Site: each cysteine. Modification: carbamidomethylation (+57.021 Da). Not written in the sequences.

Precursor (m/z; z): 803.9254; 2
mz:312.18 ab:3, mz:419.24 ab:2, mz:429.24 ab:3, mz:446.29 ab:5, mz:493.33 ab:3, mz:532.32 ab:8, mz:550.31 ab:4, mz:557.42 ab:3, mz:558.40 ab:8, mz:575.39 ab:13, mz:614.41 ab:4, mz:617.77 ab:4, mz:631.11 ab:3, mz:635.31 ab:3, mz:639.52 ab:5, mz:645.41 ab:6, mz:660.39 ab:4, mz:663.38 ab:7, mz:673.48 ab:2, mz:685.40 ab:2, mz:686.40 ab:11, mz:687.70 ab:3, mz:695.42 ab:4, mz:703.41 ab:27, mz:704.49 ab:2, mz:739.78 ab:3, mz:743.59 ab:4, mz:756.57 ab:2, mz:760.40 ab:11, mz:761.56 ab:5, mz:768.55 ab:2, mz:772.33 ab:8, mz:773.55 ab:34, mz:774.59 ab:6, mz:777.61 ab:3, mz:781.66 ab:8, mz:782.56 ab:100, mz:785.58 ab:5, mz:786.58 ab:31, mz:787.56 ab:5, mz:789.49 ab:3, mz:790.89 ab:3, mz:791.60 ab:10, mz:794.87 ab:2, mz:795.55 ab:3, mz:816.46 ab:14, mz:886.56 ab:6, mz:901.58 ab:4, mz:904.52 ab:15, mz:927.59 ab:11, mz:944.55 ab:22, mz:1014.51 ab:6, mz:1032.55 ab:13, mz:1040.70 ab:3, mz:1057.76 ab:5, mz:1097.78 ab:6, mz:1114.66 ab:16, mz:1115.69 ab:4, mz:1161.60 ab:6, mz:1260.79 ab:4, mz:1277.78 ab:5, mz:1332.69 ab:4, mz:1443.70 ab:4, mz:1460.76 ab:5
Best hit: LSEYGLQLQEK[+43.0058]QK
Match confidence: 90%
Mods: carbamylation on K11 | Molecular formula: C70H115N19O24 | Calculated mass: 1605.8362 Da | Matched intensity: 55% | Protein: Small ribosomal subunit protein uS4 (rpsD, P21466) | Residues whose order the peaks leave open: L1-E3
Ion assignments:
b3-H2O	312.18
y3-NH3	429.24
y3	446.29
b4	493.33
b5-H2O	532.32
b5	550.31
y4-H2O	557.42
y4	575.39
y10²⁺	639.52
b6-H2O	645.41
b6	663.38
y5-H2O	685.40
y5-NH3	686.40
y5	703.41
y5 M+1	704.49
b7-H2O	773.55
b7-H2O M+1	774.59
b7	791.60
y6	816.46
b8-H2O	886.56
b8	904.52
y7-NH3	927.59
y7	944.55
b9-H2O	1014.51
b9	1032.55
y8-NH3	1040.70
y8	1057.76
y9	1114.66
y9 M+1	1115.69
b10	1161.60
y10-NH3	1260.79
y10	1277.78
b11	1332.69
b12-NH3	1443.70
b12	1460.76

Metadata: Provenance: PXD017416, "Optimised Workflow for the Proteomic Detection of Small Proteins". The specimen is from Bacillus subtilis subsp. subtilis str. 168. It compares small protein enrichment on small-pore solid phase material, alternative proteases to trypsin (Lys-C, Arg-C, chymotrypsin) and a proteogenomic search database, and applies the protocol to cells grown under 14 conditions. Experimental condition: strain: 168 trp+; material: cells; extract: Lys-C digest; method: LTQ Orbitrap Elite, CID. Proteolysis was carried out with trypsin. Precursor fragmentation: CID. Fragment tolerance: 0.5 m/z.